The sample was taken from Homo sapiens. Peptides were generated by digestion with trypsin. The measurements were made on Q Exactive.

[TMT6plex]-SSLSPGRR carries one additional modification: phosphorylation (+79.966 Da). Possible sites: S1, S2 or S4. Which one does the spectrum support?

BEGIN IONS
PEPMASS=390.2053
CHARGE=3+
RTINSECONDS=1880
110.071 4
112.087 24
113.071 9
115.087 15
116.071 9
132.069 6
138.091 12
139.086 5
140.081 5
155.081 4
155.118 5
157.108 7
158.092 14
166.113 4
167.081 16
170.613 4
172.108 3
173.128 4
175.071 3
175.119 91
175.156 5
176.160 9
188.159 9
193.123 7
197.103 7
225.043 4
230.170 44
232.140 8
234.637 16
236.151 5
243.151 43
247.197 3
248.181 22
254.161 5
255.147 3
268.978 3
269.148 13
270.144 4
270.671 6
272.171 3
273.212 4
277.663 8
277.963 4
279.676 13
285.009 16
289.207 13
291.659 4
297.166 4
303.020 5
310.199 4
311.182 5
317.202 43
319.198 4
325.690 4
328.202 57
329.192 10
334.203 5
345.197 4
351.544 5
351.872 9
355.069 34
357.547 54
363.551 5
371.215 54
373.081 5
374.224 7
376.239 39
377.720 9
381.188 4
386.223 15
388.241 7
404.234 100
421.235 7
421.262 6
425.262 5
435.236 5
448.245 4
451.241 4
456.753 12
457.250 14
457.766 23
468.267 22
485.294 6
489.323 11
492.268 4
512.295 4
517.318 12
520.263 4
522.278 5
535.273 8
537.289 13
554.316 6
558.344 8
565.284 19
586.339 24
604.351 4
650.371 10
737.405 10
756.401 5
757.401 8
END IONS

Modification site S4, peptide [TMT6plex]-SSLS[Phospho]PGRR. Looking at b2 at 404.234 and b3 at 517.318, the match is with S4, not with S2. On the basis of b1 at 317.202, b2 at 404.234 and b3 at 517.318, the site that fits is S4, not S1.

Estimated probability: 99%
Explained peaks: 404.234 b2 | 175.119 y1 | 371.215 y3-NH3 | 357.547 parent-H3PO4+++ | 230.170 intact tag | 317.202 b1 | 243.151 y4++ | 376.239 a2 | 112.087 immonium R-NH3 | 586.339 b4-H3PO4 | 468.267 y4-NH3 | 234.637 y4-NH3++ | 386.223 b2-H2O | 158.092 y1-NH3 | 289.207 a1 | 517.318 b3 | 489.323 a3 | 377.720 y7-H3PO4++ | 277.663 y5-H3PO4++ | 388.241 y3 | 157.108 y1-H2O | 485.294 y4 | 554.316 y5-H3PO4 | 311.182 internal PGR | 334.203 y6-H3PO4++ | 155.081 internal PG | 166.113 y2++